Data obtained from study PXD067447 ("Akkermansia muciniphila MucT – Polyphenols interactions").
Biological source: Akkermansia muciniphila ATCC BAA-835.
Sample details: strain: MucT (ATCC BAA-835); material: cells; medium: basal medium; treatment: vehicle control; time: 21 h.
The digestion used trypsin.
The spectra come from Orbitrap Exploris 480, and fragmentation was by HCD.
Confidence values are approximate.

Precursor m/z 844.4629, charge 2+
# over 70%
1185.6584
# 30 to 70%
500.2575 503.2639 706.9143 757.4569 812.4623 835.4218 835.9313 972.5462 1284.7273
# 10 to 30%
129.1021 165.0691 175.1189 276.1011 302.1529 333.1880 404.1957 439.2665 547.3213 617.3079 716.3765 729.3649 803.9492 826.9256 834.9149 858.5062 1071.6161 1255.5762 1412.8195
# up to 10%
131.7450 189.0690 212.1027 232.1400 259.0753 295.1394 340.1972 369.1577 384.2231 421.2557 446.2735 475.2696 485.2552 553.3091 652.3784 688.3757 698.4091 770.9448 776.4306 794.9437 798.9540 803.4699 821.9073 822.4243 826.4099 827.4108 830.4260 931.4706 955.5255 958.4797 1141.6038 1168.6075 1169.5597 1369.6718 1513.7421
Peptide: M[Oxidation]QKVNVNTPITITGR
Est. probability: 0.99
Modifications: oxidation on M1; Molecular formula: C71H126N22O23S; Error: +1.5 ppm; Cleavages seen: 13 of 14; Protein: Ribosome hibernation promoting factor (Amuc_0999, B2UQU2); Residues: 1-15; Taxon: Akkermansia muciniphila; Neutral mass: 1686.911 Da; Stretches of unproven order: P9-I10
Fragment annotation:
1185.6584 y11
1284.7273 y12
972.5462 y9
812.4623 parent-CH4SO(2+)
757.4569 y7
706.9143 y13(2+)
503.2639 b4
276.1011 b2
1071.6161 y10
858.5062 y8
404.1957 b3
333.1880 y3
1412.8195 y13
439.2665 b4-CH4SO
175.1189 y1
716.3765 b6
547.3213 y5
617.3079 b5
931.4706 b8
212.1027 b2-CH4SO
475.2696 a4
446.2735 y4
652.3784 b6-CH4SO
485.2552 b4-H2O
830.4260 b7
232.1400 y2
955.5255 y9-NH3
770.9448 y14(2+)
1141.6038 b10
340.1972 b3-CH4SO
553.3091 b5-CH4SO
259.0753 b2-NH3